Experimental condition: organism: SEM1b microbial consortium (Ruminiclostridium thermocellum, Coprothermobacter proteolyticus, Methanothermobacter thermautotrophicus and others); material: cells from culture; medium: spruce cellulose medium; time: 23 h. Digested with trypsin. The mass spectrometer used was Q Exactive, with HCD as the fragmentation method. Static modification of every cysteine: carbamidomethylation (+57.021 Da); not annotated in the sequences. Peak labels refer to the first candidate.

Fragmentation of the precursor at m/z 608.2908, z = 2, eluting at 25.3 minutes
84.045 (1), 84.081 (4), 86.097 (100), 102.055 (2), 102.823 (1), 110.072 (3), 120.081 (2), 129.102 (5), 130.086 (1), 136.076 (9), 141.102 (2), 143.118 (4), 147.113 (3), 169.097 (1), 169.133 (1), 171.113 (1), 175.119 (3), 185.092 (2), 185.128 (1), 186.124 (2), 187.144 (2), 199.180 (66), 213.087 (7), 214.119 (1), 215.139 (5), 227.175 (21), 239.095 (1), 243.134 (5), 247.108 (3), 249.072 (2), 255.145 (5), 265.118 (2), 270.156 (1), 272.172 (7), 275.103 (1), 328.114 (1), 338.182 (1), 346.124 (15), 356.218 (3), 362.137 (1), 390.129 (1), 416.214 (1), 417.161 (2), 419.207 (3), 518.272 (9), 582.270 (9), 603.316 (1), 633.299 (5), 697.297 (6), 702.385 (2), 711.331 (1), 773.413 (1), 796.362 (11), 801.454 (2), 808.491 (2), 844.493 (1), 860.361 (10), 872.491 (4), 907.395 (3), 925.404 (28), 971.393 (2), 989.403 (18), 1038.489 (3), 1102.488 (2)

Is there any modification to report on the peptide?
Modified: yes (oxidation on M7).

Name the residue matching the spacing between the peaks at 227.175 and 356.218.
Observed difference: 129.043. Matching residue: glutamate (E). Residue mass: 129.043.

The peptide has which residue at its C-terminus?
Arginine, written R.

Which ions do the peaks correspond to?
ion	m/z
Imm-E-H2O	84.045
Imm-L/I	86.097
Imm-E	102.055
Imm-Y	136.076
y1	175.119
a2	199.180
internal IE-CO	215.139
b2	227.175
internal IE	243.134
y2-NH3	255.145
y2	272.172
b3	356.218
y3	419.207
y4-CH4SO	518.272
y4	582.270
y5-CH4SO	633.299
y5	697.297
y6-CH4SO	796.362
y6	860.361
y7-CH4SO	925.404
y7-H2O	971.393
y7	989.403
y8-CH4SO	1038.489
y8	1102.488

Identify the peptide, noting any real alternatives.
#1 IIEYDYM[+15.9949]PR 99%